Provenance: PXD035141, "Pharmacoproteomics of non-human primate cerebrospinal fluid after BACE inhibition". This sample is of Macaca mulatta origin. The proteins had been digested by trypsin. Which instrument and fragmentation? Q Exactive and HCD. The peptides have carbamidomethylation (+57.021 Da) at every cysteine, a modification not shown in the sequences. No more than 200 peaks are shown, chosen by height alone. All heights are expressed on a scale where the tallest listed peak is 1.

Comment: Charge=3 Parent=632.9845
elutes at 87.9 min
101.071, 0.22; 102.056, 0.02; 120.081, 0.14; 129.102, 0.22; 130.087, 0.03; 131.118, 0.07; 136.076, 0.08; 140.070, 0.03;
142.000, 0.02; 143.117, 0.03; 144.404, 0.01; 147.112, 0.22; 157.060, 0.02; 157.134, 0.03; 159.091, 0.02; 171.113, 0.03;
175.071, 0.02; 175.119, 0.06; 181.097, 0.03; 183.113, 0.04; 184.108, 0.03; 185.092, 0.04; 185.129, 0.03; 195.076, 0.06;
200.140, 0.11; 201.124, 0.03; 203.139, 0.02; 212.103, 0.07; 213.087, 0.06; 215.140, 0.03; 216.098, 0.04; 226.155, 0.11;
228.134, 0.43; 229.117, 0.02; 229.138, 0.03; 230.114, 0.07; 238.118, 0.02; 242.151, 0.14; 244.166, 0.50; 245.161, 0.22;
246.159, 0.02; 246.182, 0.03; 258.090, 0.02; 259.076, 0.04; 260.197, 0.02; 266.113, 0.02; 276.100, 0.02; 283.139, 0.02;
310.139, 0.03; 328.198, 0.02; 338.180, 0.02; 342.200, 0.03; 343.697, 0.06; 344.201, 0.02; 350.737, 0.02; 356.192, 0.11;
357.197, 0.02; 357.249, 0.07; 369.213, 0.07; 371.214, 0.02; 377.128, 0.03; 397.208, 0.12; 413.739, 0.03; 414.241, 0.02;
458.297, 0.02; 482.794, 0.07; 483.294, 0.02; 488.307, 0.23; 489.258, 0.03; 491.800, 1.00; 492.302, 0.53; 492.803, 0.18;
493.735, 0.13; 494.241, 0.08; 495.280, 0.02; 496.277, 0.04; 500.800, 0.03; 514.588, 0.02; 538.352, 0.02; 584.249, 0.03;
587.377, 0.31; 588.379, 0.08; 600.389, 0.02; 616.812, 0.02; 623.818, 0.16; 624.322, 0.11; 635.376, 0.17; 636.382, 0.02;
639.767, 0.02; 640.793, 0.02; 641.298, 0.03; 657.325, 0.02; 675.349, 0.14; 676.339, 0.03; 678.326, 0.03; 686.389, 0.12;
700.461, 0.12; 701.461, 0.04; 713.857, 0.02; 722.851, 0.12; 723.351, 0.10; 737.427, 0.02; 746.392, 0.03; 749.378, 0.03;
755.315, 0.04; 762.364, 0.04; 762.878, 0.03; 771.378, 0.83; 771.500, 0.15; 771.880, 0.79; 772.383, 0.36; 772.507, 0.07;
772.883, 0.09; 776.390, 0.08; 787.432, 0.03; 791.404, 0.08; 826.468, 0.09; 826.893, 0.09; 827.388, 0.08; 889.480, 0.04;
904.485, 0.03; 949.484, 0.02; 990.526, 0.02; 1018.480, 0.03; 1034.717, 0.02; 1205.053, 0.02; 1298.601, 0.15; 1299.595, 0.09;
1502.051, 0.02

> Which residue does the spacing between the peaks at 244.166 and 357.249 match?
The gap is 113.083, which matches leucine or isoleucine (L/I), residue mass 113.084.

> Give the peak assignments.
- 101.071: Imm-Q
- 129.102: y1-H2O
- 130.087: y1-NH3
- 147.112: y1
- 200.140: a3
- 226.155: y2-H2O
- 228.134: b3
- 229.138: b3 iso1
- 244.166: y2
- 310.139: int PPD
- 328.198: a4
- 338.180: b4-H2O
- 343.697: y6++
- 344.201: y6++ iso1
- 356.192: b4
- 357.197: b4 iso1
- 357.249: y3
- 458.297: y4
- 616.812: y11++
- 686.389: y6
- 722.851: y13++
- 723.351: y13++ iso1
- 771.378: y14++
- 771.880: y14++ iso1
- 772.383: y14++ iso2
- 772.883: y14++ iso3
- 787.432: y7
- 826.893: y15-NH3++
- 827.388: y15-NH3++ iso1

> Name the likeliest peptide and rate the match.
GGLQPPDSKDDTPMTLPK (confidence 0.99)

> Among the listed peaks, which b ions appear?
b3 and b4.

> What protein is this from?
Amyloid beta precursor like protein 1 (APLP1, I2CTB2), residues 510 to 527.

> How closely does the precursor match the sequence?
The deviation from the calculated m/z of 632.9839 is +0.9 ppm.